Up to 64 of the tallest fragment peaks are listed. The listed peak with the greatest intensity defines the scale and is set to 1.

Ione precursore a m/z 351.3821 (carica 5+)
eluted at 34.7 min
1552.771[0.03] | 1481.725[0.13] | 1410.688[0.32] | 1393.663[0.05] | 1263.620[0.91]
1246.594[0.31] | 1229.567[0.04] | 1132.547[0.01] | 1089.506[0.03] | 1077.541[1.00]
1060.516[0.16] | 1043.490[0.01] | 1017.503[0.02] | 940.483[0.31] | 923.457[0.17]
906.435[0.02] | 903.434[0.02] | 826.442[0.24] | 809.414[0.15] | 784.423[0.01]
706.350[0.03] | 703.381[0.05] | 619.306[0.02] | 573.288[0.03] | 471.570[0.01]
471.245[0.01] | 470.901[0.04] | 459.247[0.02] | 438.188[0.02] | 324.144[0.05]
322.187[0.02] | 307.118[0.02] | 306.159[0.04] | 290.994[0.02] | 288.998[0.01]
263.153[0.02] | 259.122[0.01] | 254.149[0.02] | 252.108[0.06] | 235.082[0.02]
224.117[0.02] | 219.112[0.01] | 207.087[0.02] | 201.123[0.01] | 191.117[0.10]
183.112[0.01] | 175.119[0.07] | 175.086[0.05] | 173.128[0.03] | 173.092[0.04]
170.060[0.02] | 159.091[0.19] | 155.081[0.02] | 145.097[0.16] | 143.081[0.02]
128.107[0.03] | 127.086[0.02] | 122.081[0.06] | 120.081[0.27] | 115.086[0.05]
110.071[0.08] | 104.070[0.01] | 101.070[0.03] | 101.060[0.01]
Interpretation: VTAAFWHNPRNHFR
Estimated confidence: confident
Modified residues: none
Calculated mass: 1751.8757 Da
Mass error: -0.9 ppm
Bonds covered: 11 of 13
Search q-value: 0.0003
Observed mass: 1751.874 Da
Interpreted peaks: H immonium 110.071, AA-CO internal 115.086, F immonium 120.081, AA internal 143.081, TA-CO internal 145.097, TA-H2O internal 155.081, W immonium 159.091, TA internal 173.092, a2 173.128, y1 175.119, b2-H2O 183.112, AF-CO internal 191.117, b2 201.123, AF internal 219.112, HN internal 252.108, b3-H2O 254.149, y2 322.187, WH internal 324.144, WHN internal 438.188, y3 459.247, y10^3 470.901, y4 573.288, y6-NH3 809.414, y6 826.442, y7-NH3 923.457, y7 940.483, y8-NH3 1060.516, y8 1077.541, y9-NH3 1246.594, y9 1263.620, y10-NH3 1393.663, y10 1410.688, y11 1481.725, y12 1552.771

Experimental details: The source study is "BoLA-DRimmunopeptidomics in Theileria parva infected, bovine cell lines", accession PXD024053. Organism of origin: Bos taurus. The peptides went into the measurement without being digested by a protease.